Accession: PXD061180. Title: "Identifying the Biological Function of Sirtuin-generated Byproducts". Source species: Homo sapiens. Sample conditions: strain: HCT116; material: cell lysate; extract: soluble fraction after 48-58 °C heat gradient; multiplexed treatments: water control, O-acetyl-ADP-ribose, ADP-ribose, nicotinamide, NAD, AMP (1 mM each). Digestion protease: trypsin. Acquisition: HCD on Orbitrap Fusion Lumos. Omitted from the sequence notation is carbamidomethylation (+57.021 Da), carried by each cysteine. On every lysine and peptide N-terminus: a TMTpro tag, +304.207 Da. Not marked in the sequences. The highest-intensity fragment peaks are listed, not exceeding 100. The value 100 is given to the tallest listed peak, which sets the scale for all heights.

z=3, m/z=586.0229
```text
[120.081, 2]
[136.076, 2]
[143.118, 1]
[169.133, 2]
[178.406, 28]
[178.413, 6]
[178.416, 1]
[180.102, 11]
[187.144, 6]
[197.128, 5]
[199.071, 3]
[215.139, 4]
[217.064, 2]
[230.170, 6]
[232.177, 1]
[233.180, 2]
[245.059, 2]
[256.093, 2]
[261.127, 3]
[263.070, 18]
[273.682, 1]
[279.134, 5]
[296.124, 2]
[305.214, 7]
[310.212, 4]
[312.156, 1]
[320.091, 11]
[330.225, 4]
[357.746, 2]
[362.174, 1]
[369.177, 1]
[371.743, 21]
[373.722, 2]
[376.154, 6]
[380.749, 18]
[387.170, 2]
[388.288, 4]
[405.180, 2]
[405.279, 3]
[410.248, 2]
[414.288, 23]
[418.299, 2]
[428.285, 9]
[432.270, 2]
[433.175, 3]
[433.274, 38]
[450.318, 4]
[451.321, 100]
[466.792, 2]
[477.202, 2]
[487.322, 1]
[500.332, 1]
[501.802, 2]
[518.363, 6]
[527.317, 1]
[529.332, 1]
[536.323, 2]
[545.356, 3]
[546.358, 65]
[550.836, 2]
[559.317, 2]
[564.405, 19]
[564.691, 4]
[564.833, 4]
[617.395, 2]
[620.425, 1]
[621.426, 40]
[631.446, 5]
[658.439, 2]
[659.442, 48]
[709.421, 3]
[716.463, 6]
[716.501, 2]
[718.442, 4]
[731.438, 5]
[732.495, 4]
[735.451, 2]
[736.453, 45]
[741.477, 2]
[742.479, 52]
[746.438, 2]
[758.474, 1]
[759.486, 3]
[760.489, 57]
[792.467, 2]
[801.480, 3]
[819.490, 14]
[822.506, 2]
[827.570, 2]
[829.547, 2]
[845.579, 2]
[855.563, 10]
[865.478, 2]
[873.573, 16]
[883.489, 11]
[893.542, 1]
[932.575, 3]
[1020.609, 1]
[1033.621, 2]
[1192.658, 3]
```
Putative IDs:
1. QLLTLM(ox)DGLK, 99%
Mods: oxidation on M6; Molecular formula: C66[13C]14H140N14[15N]4O22S; Theoretical neutral mass: 1755.0461 Da; Mass error: +0.4 ppm; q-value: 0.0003; Protein: Transitional endoplasmic reticulum ATPase (VCP, P55072); Protein positions: 327-336; Species: Homo sapiens; Observed mass: 1755.047 Da; Termini: one end was not made by the enzyme; Order not shown by the fragments: none
Peak annotations: 451.32 = y1 +K, 564.41 = y2 +L, 621.43 = y3 +G, 736.45 = y4 +D, 883.49 = y5 +M(ox), 433.27 = b1 +Q, 546.36 = b2 +L, 659.44 = b3 +L, 760.49 = b4 +T, 873.57 = b5 +L, 1020.61 = b6 +M(ox), 1192.66 = b8 +DG, 718.44 = y4-H2O, 819.49 = y5-CH4SO, 865.48 = y5-H2O, 932.58 = y6-CH4SO, 1033.62 = y7-CH4SO, 529.33 = b2-NH3, 742.48 = b4-H2O, 855.56 = b5-H2O, 405.28 = a1, 518.36 = a2, 631.45 = a3, 732.50 = a4, 845.58 = a5, 564.69 = parent-CH4SO+++, 187.14 = int(LT-CO), 197.13 = int(LT-H2O), 215.14 = int(LT), 261.13 = int(LM(ox)), 263.07 = int(M(ox)D), 320.09 = int(M(ox)DG), 362.17 = int(TLM(ox)), 376.15 = int(LM(ox)D), 433.18 = int(LM(ox)DG), 477.20 = int(TLM(ox)D), 305.21 = whole tag